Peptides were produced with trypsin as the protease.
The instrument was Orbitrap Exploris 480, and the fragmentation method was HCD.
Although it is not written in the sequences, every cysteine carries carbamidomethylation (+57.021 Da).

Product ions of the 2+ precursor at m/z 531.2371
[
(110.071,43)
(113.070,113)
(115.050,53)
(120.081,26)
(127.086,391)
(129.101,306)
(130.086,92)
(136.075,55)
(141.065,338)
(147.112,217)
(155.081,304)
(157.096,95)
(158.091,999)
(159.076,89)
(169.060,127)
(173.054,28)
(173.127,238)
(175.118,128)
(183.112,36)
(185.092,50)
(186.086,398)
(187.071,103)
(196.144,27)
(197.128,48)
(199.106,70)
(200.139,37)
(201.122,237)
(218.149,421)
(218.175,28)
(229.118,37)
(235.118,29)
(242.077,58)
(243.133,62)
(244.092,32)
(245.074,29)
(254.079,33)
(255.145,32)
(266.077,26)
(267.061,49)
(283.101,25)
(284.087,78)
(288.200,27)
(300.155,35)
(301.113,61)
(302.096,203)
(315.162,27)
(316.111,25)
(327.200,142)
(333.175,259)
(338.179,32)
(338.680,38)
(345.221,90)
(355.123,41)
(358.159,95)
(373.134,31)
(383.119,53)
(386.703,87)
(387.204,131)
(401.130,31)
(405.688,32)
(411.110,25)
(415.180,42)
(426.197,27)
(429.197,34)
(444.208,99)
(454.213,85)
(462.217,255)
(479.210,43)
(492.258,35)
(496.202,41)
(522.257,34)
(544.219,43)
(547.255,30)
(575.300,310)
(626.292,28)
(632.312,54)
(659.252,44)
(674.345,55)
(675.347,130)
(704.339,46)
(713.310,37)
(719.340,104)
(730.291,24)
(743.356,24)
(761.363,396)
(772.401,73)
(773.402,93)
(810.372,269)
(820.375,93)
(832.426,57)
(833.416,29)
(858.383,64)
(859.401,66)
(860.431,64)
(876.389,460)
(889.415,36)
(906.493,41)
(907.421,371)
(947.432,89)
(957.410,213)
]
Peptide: NAN[+0.9840]GEIEDAK [99%]
Calculated mass: 1060.4673 Da
Bond coverage: 9 of 9
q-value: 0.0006
Neutral mass: 1060.460 Da
Assigned peaks:
129.101: y1-H2O+
130.086: y1-NH3+
147.112: y1+
158.091: a2+
159.076: internal AN[+0.9840]-CO
169.060: b2-NH3+
173.054: internal N[+0.9840]G
186.086: b2+
187.071: internal AN[+0.9840]
200.139: y2-H2O+
201.122: y2-NH3+
218.149: y2+
243.133: internal EI
244.092: internal AN[+0.9840]G
245.074: internal ED
283.101: b3-H2O+
284.087: b3-NH3+
300.155: internal GEI
301.113: b3+
302.096: internal N[+0.9840]GE
315.162: y3-H2O+
316.111: internal EDA
333.175: y3+
358.159: internal IED
373.134: internal AN[+0.9840]GE
415.180: internal N[+0.9840]GEI
429.197: internal GEIE
444.208: y4-H2O+
462.217: y4+
575.300: y5+
704.339: y6+
743.356: y7-H2O+
761.363: y7+
858.383: y8-H2O+
876.389: y8+
947.432: y9+